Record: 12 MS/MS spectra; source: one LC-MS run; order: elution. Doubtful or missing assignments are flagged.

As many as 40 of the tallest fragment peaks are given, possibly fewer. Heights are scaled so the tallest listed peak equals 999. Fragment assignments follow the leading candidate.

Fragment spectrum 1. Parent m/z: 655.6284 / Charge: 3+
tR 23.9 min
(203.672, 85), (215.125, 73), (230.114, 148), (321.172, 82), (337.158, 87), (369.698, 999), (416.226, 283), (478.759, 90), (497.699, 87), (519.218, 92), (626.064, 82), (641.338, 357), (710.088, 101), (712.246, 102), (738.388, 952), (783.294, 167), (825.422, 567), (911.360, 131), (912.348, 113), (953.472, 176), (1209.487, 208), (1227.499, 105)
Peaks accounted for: internal QT at 230.114, y6++ at 321.172, b3 at 337.158, y7++ at 369.698, y4 at 416.226, b9-H2O++ at 497.699, y6 at 641.338, y7 at 738.388, b7 at 783.294, y8 at 825.422, b8 at 911.360, y9 at 953.472, b11-H2O at 1209.487, b11 at 1227.499
Candidates:
1. AQHN(deam)DSEQTQSPPQPGSR	80%
2. something else	20%

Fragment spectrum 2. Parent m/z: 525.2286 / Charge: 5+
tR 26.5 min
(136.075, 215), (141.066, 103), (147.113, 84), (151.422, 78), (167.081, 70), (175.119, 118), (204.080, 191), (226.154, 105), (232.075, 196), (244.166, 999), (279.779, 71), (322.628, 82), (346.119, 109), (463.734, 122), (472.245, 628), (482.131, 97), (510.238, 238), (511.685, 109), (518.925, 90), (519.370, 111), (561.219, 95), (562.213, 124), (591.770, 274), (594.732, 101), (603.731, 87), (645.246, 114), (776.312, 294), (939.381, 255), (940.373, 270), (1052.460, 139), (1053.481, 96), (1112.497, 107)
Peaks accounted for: imm. Y at 136.075, y1 at 147.113, a2 at 204.080, y2-H2O at 226.154, b2 at 232.075, y2 at 244.166, b3 at 346.119, y10++ at 510.238, b9++ at 511.685, b10++ at 562.213, y11++ at 591.770, b11-H2O++ at 603.731
Candidates:
1. C(cam)ANSC(cam)EKGDTTTLYSQGGHGHDPK via the M+2 peak	80%
2. C(cam)AN(deam)SC(cam)EKGDTTTLYSQGGHGHDPK via the M+1 peak	10%

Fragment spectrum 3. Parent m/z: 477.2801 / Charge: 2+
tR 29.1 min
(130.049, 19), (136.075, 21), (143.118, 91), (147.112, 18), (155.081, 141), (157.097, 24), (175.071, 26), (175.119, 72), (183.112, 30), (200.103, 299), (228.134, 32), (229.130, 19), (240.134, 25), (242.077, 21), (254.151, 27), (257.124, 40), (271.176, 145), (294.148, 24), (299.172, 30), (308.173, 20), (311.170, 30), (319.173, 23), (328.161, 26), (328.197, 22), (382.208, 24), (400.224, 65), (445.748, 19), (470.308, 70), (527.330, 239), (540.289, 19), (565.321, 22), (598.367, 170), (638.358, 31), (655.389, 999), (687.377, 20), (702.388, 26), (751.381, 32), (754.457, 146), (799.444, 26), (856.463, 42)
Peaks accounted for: internal GP at 155.081, internal VG at 157.097, y1 at 175.119, b3 at 200.103, internal GAV at 228.134, internal GPV at 254.151, a4 at 271.176, b4 at 299.172, y7++ at 328.197, y4 at 470.308, y5 at 527.330, y6 at 598.367, y7-NH3 at 638.358, y7 at 655.389, y8 at 754.457
Candidates:
1. AGAVGAGPVVR	99%
Specificity: one end was not made by the enzyme

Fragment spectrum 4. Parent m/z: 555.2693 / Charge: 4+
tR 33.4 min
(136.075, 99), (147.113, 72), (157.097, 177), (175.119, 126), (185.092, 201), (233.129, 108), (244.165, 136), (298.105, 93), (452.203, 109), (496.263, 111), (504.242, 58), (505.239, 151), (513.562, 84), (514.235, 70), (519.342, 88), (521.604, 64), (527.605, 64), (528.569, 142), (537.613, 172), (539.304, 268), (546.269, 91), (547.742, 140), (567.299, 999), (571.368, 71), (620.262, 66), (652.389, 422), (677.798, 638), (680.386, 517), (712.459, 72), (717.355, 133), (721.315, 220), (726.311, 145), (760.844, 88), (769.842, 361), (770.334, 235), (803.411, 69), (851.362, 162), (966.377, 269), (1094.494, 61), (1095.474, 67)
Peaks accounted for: imm. Y at 136.075, internal PS-CO at 157.097, y1 at 175.119, internal PS at 185.092, y12+++ at 452.203, b5 at 496.263, y4 at 505.239, y14+++ at 513.562, a6 at 539.304, y10++ at 547.742, b6 at 567.299, y5 at 620.262, a7 at 652.389, y12++ at 677.798, b7 at 680.386, y13++ at 721.315, y14-H2O++ at 760.844, y14++ at 769.842, y8 at 851.362, y9 at 966.377
Candidates:
1. NRPAGAIPSPYKDGSSN(deam)NSER	95%

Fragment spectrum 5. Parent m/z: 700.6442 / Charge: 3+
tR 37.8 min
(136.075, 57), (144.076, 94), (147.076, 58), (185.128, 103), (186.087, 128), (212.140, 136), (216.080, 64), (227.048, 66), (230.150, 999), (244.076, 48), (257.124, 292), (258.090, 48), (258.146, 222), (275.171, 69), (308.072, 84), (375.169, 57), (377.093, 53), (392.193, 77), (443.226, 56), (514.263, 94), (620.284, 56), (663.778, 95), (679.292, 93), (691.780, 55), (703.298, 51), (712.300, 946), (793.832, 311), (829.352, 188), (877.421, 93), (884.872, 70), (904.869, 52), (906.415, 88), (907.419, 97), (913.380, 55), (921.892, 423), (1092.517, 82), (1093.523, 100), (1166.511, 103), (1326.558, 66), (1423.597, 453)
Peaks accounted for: imm. Y at 136.075, internal GQ at 186.087, a2 at 230.150, internal GQA at 257.124, internal PC(cam) at 258.090, b2 at 258.146, y6++ at 375.169, b4 at 443.226, b5 at 514.263, y5 at 620.284, y11++ at 663.778, y12-H2O++ at 703.298, y12++ at 712.300, y13++ at 793.832, y14++ at 829.352, y7 at 877.421, y15-NH3++ at 884.872, y16-NH3++ at 913.380, y16++ at 921.892, y10 at 1166.511, y12 at 1423.597
Candidates:
1. (cam)-SLGQAYPC(cam)SSDKEC(cam)EVGR	50%
2. something else	50%

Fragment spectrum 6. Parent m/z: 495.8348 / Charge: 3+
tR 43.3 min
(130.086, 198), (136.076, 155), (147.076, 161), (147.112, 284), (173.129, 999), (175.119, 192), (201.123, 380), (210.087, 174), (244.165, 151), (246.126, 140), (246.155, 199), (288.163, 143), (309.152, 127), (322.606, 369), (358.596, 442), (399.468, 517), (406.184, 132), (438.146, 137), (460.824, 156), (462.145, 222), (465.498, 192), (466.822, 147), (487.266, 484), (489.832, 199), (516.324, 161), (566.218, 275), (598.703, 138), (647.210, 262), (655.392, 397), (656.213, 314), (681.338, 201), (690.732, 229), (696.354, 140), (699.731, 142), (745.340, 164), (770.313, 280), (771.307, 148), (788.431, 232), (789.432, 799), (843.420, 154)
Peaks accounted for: a2 at 147.076, y1 at 175.119, y2 at 246.155, y9+++ at 399.468, y3 at 406.184, y7++ at 462.145, y11+++ at 466.822, parent-H2O+++ at 489.832, y4 at 566.218, y9++ at 598.703, y10-H2O++ at 647.210, y10++ at 656.213, y11-H2O++ at 690.732, y11++ at 699.731, y6 at 770.313
Candidates:
1. SSDC(cam)IDGFC(cam)C(cam)AR plus a calcium ion in place of two protons (+37.947 Da), site not determined	90%

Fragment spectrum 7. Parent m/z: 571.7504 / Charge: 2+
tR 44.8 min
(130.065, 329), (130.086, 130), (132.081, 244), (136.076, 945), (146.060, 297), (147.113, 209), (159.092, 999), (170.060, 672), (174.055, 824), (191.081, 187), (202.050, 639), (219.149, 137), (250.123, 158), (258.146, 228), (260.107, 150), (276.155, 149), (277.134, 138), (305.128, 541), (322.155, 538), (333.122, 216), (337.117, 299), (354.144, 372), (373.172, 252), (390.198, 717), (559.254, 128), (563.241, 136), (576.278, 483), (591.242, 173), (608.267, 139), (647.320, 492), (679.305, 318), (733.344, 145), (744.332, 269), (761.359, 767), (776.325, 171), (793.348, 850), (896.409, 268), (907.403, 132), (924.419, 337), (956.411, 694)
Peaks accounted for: y1-NH3 at 130.086, imm. Y at 136.076, y1 at 147.113, imm. W at 159.092, y2-H2O at 258.146, y2 at 276.155, a2 at 322.155, internal W(diox)N at 333.122, y3-NH3 at 373.172, y3 at 390.198, parent-NH3++ at 563.241, y4-NH3 at 591.242, y4 at 608.267, y5 at 679.305, y6-NH3 at 776.325, y6 at 793.348, y7 at 956.411
Candidates:
1. WYNAW(diox)NEK	80%
2. something else	20%

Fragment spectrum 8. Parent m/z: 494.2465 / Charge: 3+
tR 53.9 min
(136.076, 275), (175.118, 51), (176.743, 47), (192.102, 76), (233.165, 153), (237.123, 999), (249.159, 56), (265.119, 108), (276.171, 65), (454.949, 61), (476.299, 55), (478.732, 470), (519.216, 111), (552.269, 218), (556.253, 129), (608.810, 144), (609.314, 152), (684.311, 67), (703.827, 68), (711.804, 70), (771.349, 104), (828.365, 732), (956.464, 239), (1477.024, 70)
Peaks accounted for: imm. Y at 136.076, y1 at 175.118, a2 at 237.123, b2 at 265.119, internal FK at 276.171, y7++ at 478.732, y8++ at 552.269, y3 at 556.253, y9++ at 608.810, y9++ isotope at 609.314, y4 at 684.311, y5 at 771.349, y6 at 828.365, y7 at 956.464
Candidates:
1. TYLFKGSQYW(diox)R	90%

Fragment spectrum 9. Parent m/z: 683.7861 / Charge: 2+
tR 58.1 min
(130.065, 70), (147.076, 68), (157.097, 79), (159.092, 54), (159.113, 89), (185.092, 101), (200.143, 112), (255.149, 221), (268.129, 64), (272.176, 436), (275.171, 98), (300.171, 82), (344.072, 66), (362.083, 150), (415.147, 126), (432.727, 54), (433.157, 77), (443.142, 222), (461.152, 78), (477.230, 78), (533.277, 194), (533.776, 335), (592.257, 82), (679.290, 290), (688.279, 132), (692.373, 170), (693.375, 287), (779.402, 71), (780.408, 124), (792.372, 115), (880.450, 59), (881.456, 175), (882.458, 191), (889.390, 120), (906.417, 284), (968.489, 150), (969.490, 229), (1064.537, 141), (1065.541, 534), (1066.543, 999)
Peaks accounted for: y1 at 147.076, y2 at 275.171, b3-H2O at 344.072, b3 at 362.083, a4 at 433.157, b4-H2O at 443.142, b4 at 461.152, y4 at 477.230, y5 at 592.257, y6 at 679.290, b6 at 688.279, y7 at 792.372, y8-NH3 at 889.390, y8 at 906.417
Candidates:
1. C(pyrocam)MSVNLSDSDKQ	70%
2. something else	30%

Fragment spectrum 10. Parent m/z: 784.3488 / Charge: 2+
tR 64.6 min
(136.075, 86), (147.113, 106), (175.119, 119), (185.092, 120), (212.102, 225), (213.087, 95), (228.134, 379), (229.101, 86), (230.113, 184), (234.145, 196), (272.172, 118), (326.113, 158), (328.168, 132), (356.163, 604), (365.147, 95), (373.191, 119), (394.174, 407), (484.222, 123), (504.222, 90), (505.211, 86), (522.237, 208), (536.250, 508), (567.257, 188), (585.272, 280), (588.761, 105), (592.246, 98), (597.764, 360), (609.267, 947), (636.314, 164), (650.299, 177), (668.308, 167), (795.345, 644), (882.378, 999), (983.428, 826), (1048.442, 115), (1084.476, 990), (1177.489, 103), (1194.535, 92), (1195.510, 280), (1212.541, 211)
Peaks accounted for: y1 at 147.113, internal QT-H2O at 212.102, internal VQ at 228.134, a2 at 229.101, internal QT at 230.113, y2 at 234.145, a3 at 328.168, b3 at 356.163, y3 at 394.174, b4 at 484.222, y4-H2O at 504.222, y4-NH3 at 505.211, y4 at 522.237, b5-H2O at 567.257, b5 at 585.272, y5-NH3 at 592.246, y10-H2O++ at 597.764, y5 at 609.267, b6-H2O at 668.308, y6 at 795.345, y7 at 882.378, y8 at 983.428, y9 at 1084.476, y10-H2O at 1194.535, y10-NH3 at 1195.510, y10 at 1212.541
Candidates:
1. C(pyrocam)IVQTTSWSQC(cam)SK	70%
2. something else	30%

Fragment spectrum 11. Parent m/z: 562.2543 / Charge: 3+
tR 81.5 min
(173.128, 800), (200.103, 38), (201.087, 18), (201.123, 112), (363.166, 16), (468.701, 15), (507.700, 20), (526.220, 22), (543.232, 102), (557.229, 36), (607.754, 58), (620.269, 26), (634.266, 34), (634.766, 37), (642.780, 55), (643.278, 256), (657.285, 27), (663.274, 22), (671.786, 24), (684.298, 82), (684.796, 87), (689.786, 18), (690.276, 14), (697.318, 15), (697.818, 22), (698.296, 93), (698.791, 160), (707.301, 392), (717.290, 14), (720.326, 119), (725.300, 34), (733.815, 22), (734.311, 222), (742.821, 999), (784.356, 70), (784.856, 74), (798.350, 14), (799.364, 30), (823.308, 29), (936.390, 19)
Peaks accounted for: -
Candidates: none found

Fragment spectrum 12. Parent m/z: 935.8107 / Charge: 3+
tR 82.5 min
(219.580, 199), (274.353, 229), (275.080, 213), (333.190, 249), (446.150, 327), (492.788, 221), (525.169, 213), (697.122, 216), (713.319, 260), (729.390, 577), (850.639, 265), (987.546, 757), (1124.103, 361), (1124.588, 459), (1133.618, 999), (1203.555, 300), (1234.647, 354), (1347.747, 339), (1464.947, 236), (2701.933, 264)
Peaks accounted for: b2 at 275.080, y3 at 333.190, b4 at 446.150, y7 at 729.390, y18++ at 987.546, y20++ at 1124.103, y10 at 1133.618, y11 at 1234.647, y12 at 1347.747
Candidates:
1. C(cam)NNGIC(cam)IPVTESILTPH(cam)IPALDGTR	40%
2. something else	60%

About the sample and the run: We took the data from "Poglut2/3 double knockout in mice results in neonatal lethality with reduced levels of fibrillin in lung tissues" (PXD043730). Species of origin: Mus musculus. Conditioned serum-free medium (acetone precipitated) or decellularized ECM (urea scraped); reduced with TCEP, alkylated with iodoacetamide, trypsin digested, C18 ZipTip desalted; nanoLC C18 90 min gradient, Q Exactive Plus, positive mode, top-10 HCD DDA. Protein cleavage by trypsin. The method of fragmentation was HCD.